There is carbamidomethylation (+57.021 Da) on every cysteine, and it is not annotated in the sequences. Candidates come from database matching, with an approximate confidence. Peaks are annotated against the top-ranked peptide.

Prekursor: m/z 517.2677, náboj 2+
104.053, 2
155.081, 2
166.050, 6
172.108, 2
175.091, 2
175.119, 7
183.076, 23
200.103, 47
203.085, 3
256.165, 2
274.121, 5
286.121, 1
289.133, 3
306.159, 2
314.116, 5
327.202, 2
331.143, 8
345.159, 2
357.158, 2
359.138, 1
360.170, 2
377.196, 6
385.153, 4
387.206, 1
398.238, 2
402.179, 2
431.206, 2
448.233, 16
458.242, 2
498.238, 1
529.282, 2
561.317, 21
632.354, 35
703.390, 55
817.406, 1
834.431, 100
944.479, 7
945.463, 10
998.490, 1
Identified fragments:
175.119 y(1) +R
306.159 y(2) +M
377.196 y(3) +A
448.233 y(4) +A
561.317 y(5) +L
632.354 y(6) +A
703.390 y(7) +A
834.431 y(8) +M
200.103 b(2) +AQ
331.143 b(3) +M
402.179 b(4) +A
289.133 y(2)-NH3
360.170 y(3)-NH3
431.206 y(4)-NH3
817.406 y(8)-NH3
945.463 y(9)-NH3
183.076 b(2)-NH3
314.116 b(3)-NH3
385.153 b(4)-NH3
172.108 a(2)
175.091 int MA-CO
203.085 int MA
256.165 int AAL
274.121 int MAA
327.202 int AALA
387.206 int MAAL
104.053 immonium M
Rank 1: AQMAALAAMR, probability 0.99
Precursor mass error: -0.0 ppm
Share of listed intensity explained: 93%
Backbone bonds with an ion: 8 of 9
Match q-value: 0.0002
Measured neutral mass: 1032.521 Da
Order not shown by the fragments: A1-Q2

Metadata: Protease used: trypsin. Spectrometer: Orbitrap Fusion Lumos.